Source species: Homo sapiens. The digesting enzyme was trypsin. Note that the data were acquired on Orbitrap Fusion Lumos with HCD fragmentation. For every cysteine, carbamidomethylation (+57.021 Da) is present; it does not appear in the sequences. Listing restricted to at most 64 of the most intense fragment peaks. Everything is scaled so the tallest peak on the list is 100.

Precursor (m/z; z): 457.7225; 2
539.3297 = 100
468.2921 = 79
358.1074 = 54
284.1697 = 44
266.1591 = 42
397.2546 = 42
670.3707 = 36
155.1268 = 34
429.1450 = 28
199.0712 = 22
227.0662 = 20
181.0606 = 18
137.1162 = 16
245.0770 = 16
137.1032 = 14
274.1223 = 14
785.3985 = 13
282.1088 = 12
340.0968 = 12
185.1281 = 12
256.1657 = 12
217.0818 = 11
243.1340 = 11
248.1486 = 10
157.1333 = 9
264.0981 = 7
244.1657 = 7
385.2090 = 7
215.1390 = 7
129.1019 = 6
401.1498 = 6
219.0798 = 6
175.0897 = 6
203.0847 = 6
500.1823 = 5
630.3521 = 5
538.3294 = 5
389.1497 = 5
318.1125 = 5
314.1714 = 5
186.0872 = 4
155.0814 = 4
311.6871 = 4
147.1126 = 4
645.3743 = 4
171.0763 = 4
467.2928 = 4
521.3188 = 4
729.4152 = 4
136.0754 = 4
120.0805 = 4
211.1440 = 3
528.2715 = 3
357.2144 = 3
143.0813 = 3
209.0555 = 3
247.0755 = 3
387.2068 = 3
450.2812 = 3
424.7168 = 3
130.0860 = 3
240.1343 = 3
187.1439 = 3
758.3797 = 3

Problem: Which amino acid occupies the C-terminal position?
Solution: Lysine (K).

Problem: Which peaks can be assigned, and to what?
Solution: 539.3297 = y5; 468.2921 = y4; 358.1074 = b3-H2O; 284.1697 = y2; 266.1591 = y2-H2O; 397.2546 = y3; 670.3707 = y6; 155.1268 = y1; 429.1450 = b4-H2O; 227.0662 = b2-H2O; 137.1162 = y1-H2O; 245.0770 = b2; 274.1223 = internal MAA; 785.3985 = y7; 185.1281 = internal AL; 256.1657 = internal AAL; 217.0818 = a2; 243.1340 = internal LE; 157.1333 = internal AL-CO; 385.2090 = internal AALE; 215.1390 = internal LE-CO; 219.0798 = internal DM-CO; 175.0897 = internal MA-CO; 203.0847 = internal MA; 500.1823 = b5-H2O; 389.1497 = internal DMAA; 318.1125 = internal DMA; 314.1714 = internal ALE; 521.3188 = y5-H2O; 143.0813 = internal AA; 247.0755 = internal DM; 387.2068 = internal MAAL; 450.2812 = y4-H2O

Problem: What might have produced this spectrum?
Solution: EDMAALEK(+8.01) (firm, 99%)

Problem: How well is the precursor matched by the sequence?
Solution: The calculated m/z equals 457.7226; accordingly, the error equals -0.2 ppm.

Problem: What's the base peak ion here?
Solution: Assignment for m/z 539.3297: y5, i.e. the last 5 residues (AALEK), charge 1+.

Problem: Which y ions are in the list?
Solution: y1, y2, y3, y4, y5, y6 and y7.